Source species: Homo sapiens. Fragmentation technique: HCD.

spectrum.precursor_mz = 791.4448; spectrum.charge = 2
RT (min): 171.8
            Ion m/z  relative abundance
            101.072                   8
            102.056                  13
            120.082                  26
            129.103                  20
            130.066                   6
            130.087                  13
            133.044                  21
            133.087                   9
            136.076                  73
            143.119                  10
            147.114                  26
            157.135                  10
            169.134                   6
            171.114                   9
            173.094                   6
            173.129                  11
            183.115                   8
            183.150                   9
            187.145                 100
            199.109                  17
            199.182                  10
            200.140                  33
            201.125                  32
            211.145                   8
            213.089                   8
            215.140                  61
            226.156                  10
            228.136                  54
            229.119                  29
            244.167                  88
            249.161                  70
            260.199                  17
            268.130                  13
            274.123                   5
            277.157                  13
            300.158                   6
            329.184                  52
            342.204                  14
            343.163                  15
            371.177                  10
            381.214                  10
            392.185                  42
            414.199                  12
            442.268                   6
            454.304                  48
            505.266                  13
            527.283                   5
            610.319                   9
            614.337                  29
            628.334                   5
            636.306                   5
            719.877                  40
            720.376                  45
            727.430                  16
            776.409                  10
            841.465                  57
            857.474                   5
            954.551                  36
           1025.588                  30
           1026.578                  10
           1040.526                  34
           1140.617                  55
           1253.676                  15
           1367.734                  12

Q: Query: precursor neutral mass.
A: Neutral mass: 1580.875 Da; formula: (m/z − 1.00728) × 2.

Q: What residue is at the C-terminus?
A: Lysine (K).

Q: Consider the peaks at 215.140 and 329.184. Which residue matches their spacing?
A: The separation is 114.044, consistent with asparagine (N) at residue mass 114.043.

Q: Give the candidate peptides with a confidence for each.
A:
  TLNLN[Deamidated]AINLC[Carbamidomethyl]PLPK (confidence 99%)

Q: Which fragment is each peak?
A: 147.114 -> y1, 244.167 -> y2, 454.304 -> y4, 614.337 -> y5, 841.465 -> y7, 954.551 -> y8, 1025.588 -> y9, 1140.617 -> y10, 1367.734 -> y12, 215.140 -> b2, 329.184 -> b3, 442.268 -> b4, 628.334 -> b6, 129.103 -> y1-H2O, 130.087 -> y1-NH3, 226.156 -> y2-H2O, 610.319 -> b6-H2O, 187.145 -> a2, 183.150 -> PL-CO internal, 200.140 -> LN-CO internal, 201.125 -> LN[Deamidated]-CO internal, 211.145 -> PL internal, 228.136 -> LN internal, 229.119 -> LN[Deamidated] internal, 274.123 -> LC[Carbamidomethyl] internal, 300.158 -> LN[Deamidated]A internal, 343.163 -> NLN[Deamidated] internal, 371.177 -> LC[Carbamidomethyl]P internal, 414.199 -> NLN[Deamidated]A internal, 133.044 -> imm C(cam)

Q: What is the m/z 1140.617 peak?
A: mz=1140.617; ion=y10; description=the last 10 residues (NAINLCPLPK), charge 1+